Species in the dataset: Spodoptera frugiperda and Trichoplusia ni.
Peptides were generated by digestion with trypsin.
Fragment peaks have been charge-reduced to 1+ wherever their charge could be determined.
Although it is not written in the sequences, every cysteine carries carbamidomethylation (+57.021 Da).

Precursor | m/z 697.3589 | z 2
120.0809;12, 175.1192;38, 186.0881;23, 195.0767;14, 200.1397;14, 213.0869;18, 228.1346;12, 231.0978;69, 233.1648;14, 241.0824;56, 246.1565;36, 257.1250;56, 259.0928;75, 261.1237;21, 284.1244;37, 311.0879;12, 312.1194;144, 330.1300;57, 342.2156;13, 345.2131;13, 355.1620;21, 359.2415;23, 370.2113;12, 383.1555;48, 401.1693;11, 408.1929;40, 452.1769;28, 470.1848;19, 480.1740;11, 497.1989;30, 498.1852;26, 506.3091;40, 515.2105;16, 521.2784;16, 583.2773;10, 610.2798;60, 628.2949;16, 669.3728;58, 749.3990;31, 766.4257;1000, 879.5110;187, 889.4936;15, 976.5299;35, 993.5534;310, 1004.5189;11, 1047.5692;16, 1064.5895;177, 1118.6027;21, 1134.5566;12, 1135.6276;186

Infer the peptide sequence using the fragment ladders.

Precursor: m/z 697.3589; charge: 2+; neutral mass: 1392.703 Da.

Stepping through the y ions from the C-terminus, beginning from water plus a proton (19.018):
y1 175.1192: +156.1014 = R
y2 246.1565: +71.0373 = A
y3 359.2415: +113.0850 = L/I
y4 506.3091: +147.0676 = F
y5 669.3728: +163.0637 = Y
y6 766.4257: +97.0529 = P
y7 879.5110: +113.0853 = L/I
y8 993.5534: +114.0424 = N
y9 1064.5895: +71.0361 = A
y10 1135.6276: +71.0381 = A
End of the y ladder to MH+: 258.08 = maybe E + E

b series | from N-terminus | start H+ (1.007):
b2 259.0928: +258.0855 = maybe E + E
b3 330.1300: +71.0372 = A
b4 401.1693: +71.0393 = A
b5 515.2105: +114.0412 = N
b6 628.2949: +113.0844 = L/I

These steps get as far as <258.0855>AANLPYFLAR, leaving the gaps open. Read L as L or I.

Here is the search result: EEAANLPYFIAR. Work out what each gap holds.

EE weighs 258.085, for the gap of 258.0855.
Total: 1392.704 Da calculated, 1392.703 Da from the precursor.

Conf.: 0.99
Fragment matches: 175.1192 [y1], 246.1565 [y2], 359.2415 [y3], 506.3091 [y4], 669.3728 [y5], 766.4257 [y6], 879.5110 [y7], 993.5534 [y8], 1064.5895 [y9], 1135.6276 [y10], 259.0928 [b2], 330.1300 [b3], 401.1693 [b4], 515.2105 [b5], 628.2949 [b6], 342.2156 [y3-NH3], 749.3990 [y6-NH3], 976.5299 [y8-NH3], 1047.5692 [y9-NH3], 1118.6027 [y10-NH3], 241.0824 [b2-H2O], 312.1194 [b3-H2O], 383.1555 [b4-H2O], 497.1989 [b5-H2O], 498.1852 [b5-NH3], 610.2798 [b6-H2O], 231.0978 [a2], 186.0881 [AN internal], 200.1397 [NL-CO internal], 228.1346 [NL internal], 257.1250 [AAN internal], 261.1237 [PY internal], 370.2113 [AANL internal], 408.1929 [PYF internal], 521.2784 [LPYF internal], 120.0809 [imm(F)]